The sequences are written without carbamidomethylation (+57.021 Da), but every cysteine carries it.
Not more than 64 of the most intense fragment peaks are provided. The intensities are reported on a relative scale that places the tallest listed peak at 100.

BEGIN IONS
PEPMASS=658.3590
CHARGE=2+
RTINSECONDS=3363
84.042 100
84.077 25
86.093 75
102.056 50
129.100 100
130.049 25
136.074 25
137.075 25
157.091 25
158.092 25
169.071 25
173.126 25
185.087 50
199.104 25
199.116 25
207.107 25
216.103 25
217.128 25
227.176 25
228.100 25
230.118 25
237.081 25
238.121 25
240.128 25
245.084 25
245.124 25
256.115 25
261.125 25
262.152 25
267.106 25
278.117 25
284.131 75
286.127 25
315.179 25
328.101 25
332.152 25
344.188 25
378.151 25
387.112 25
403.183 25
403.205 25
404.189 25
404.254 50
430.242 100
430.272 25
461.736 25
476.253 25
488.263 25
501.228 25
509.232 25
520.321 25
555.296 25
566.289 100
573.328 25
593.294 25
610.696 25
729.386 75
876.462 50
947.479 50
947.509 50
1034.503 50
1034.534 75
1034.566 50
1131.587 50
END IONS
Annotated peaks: immonium E (102.056); y2-H2O (315.179); y3 (430.242); y10(2+) (566.289); y11-NH3(2+) (593.294); y6 (729.386); y7 (876.462); y8 (947.509); y9 (1034.534); y10 (1131.587)
Peptide: LAPSAFGLEPWK
Confidence: confident
Modified residues: none
Calculated mass: 1314.6972 Da
Precursor mass error: +4.7 ppm
Backbone bonds with an ion: 6 of 11
Protein match: NADPH flavin oxidoreductase (frxA, V5SJG5)
Position in protein: 39-50
Measured neutral mass: 1314.703 Da
Order not shown by the fragments: L1-A2, G7-E9, P10-K12

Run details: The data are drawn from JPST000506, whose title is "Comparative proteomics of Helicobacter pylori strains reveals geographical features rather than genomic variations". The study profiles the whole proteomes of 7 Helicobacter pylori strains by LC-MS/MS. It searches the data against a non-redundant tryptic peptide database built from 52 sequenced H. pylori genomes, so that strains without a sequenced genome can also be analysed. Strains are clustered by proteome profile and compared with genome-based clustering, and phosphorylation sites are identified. The digest was prepared with trypsin.